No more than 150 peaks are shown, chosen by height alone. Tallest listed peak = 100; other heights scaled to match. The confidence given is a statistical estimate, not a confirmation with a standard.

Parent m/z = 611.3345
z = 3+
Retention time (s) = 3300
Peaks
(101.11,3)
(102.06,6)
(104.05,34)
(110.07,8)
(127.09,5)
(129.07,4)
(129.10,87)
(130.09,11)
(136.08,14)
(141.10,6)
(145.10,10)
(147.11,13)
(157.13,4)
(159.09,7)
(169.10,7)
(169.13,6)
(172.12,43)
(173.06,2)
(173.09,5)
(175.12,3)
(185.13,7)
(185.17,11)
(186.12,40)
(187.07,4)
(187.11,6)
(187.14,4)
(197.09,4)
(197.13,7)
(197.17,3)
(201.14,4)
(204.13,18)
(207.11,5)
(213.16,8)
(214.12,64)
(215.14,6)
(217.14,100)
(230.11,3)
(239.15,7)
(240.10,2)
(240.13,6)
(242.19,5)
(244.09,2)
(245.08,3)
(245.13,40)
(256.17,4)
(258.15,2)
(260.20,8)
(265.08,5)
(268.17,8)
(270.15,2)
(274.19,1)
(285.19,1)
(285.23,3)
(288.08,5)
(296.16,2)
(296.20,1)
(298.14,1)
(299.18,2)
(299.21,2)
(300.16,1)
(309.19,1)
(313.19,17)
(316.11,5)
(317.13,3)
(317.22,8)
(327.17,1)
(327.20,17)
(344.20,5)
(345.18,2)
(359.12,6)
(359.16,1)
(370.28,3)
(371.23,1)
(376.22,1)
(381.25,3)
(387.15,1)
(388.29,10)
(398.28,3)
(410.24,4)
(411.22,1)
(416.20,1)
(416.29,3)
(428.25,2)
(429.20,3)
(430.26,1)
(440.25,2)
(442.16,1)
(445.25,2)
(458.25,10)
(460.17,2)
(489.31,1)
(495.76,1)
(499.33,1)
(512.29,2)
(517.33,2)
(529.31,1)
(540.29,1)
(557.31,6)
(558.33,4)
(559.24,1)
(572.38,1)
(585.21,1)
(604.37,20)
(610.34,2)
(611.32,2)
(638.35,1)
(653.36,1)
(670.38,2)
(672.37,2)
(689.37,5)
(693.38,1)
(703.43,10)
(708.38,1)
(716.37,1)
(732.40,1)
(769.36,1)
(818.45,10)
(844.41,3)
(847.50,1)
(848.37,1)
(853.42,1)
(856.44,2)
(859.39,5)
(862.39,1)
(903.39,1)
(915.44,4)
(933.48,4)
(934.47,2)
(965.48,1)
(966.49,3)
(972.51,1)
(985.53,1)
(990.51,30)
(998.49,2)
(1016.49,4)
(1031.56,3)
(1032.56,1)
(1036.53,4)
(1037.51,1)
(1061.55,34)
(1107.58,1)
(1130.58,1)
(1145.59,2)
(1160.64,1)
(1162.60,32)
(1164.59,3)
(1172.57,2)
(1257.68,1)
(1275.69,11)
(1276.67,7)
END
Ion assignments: 101.11: imm(K), 102.06: imm(E), 104.05: imm(M), 129.10: y1-H2O, 130.09: y1-NH3, 147.11: y1, 217.14: a2, 230.11: internal TAG, 244.09: internal AGD, 245.13: b2, 260.20: y2, 288.08: internal GDD, 313.19: internal VNV, 327.17: internal SEK-H2O, 327.20: internal LVN, 344.20: b3, 345.18: internal SEK, 359.12: internal AGDD, 370.28: y3-H2O, 371.23: internal EKL, 387.15: internal GDDV, 388.29: y3, 458.25: b4, 495.76: y9^2, 499.33: y4-H2O, 517.33: y4, 540.29: b5-NH3, 557.31: b5, 604.37: y5, 638.35: y12^2, 653.36: b6-NH3, 703.43: y6, 818.45: y7, 933.48: y8, 972.51: y9-H2O, 990.51: y9, 1061.55: y10, 1162.60: y11, 1257.68: y12-H2O, 1275.69: y12
Match: MLVNVLTAGDDVSEKLK (almost certain, 99%)
Calculated mass: 1830.9761 Da | Bond coverage: 15 of 16 | Order not fixed by the main ion series: M1-L2
Probable second peptide in the scan: KLADELKGELC(+57.02)GVVLGK (3+, m/z 610.35): 204.13: y2, 242.19: b2, 317.22: y3, 416.29: y4, 428.25: b4, 572.38: y6, 670.38: b6, 1031.56: y10

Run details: Sample details: material: cell pellet. Digestion enzyme: trypsin. Spectrometer: Q Exactive.